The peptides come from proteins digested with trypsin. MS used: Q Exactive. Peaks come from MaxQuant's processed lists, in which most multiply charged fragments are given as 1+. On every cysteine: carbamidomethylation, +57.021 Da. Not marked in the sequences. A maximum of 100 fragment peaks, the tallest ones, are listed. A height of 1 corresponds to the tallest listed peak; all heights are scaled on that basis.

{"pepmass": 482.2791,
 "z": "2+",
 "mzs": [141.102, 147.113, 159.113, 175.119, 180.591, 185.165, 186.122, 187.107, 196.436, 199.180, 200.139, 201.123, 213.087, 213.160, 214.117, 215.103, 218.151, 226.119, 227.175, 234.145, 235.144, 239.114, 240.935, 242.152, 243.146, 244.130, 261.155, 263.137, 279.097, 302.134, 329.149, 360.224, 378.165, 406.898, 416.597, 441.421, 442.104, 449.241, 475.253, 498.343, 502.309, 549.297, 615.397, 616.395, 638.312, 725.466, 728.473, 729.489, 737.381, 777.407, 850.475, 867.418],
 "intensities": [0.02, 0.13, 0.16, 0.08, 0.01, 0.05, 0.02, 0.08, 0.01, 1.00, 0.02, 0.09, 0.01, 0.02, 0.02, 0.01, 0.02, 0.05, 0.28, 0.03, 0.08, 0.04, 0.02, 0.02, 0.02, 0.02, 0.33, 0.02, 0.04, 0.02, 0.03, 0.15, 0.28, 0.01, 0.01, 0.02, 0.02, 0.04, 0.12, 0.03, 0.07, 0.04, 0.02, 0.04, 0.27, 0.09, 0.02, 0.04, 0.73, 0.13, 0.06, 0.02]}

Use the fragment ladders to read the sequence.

With m/z 482.2791 and charge 2+, the precursor has a neutral mass of 962.544 Da.

The y-ion series, read from the C-terminus, with a start of 19.018 (water plus a proton):
y1 147.113: +128.095 = K
y2 261.155: +114.042 = N
y3 360.224: +99.069 = V
y4 475.253: +115.029 = D
y5 638.312: +163.059 = Y
y6 737.381: +99.069 = V
y7 850.475: +113.094 = L/I
From the last y ion to the whole peptide (MH+): 113.08 = L/I

For the matched peptide, LIVYDVNK, the calculated mass is 962.544 Da. The mass differences alone cannot distinguish L from I.

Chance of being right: 99%
Assigned peaks:
y1: 147.113
y2: 261.155
y3: 360.224
y4: 475.253
y5: 638.312
y6: 737.381
y7: 850.475
b2: 227.175
y2-H2O: 243.146
y2-NH3: 244.130
a2: 199.180
internal IV-CO: 185.165
internal VN-CO: 186.122
internal DV-CO: 187.107
internal IV: 213.160
internal VN: 214.117
internal DV: 215.103
internal VY-CO: 235.144
internal VY: 263.137
internal YD: 279.097
internal VYD: 378.165